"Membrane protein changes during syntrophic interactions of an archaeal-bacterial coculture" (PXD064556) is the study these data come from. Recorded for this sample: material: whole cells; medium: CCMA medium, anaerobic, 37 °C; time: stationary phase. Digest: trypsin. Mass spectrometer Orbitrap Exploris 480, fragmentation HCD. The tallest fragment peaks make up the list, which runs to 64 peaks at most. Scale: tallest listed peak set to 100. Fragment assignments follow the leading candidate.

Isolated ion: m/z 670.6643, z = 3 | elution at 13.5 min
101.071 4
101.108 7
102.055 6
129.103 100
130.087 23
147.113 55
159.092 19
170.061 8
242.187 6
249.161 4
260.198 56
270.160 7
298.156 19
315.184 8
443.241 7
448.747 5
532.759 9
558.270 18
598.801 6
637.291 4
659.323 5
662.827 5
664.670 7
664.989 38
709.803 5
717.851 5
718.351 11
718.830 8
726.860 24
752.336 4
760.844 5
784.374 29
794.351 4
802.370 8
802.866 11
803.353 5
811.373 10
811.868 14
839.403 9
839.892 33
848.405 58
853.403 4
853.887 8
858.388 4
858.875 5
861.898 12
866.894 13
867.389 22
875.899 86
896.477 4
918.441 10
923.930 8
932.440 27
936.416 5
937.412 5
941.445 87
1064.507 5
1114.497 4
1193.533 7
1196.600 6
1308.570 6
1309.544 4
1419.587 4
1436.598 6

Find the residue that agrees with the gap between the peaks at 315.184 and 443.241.
The match is glutamine (Q): gap 128.057, residue mass 128.059.

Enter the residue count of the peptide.
It has 16 residues.

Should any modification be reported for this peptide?
No, nothing to report.

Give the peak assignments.
- immonium Q, 101.071
- a1, 101.108
- immonium E, 102.055
- y1-H2O, 129.103
- y1-NH3, 130.087
- y1, 147.113
- immonium W, 159.092
- y2-H2O, 242.187
- y2, 260.198
- b2-NH3, 298.156
- b2, 315.184
- b3, 443.241
- y7 2+, 448.747
- b4, 558.270
- y10 2+, 598.801
- y11 2+, 662.827
- p-NH3 3+, 664.989
- y12-H2O 2+, 717.851
- y12-NH3 2+, 718.351
- y12 2+, 726.860
- b12-NH3 2+, 752.336
- b12 2+, 760.844
- y13 2+, 784.374
- b13-H2O 2+, 802.370
- b13-NH3 2+, 802.866
- b13 2+, 811.373
- b13 2+ isotope, 811.868
- y14-H2O 2+, 839.403
- y14-NH3 2+, 839.892
- y14 2+, 848.405
- b7-H2O, 853.403
- b14-H2O 2+, 866.894
- b14-NH3 2+, 867.389
- b14 2+, 875.899
- b15-NH3 2+, 923.930
- b15 2+, 932.440
- y15 2+, 941.445
- b9, 1114.497
- y10, 1196.600

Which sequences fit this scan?
KWQDQQGQDRYSTEIK
Estimated probability: 0.99
Alternatives: none

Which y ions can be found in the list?
y1, y2, y7, y10, y11, y12, y13, y14 and y15.

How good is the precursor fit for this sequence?
The mass error is +5.4 ppm, as the calculated m/z is 670.6607.

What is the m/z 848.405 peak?
You are looking at y14 2+ at m/z 848.405, which corresponds to the last 14 residues (QDQQGQDRYSTEIK), charge 2+.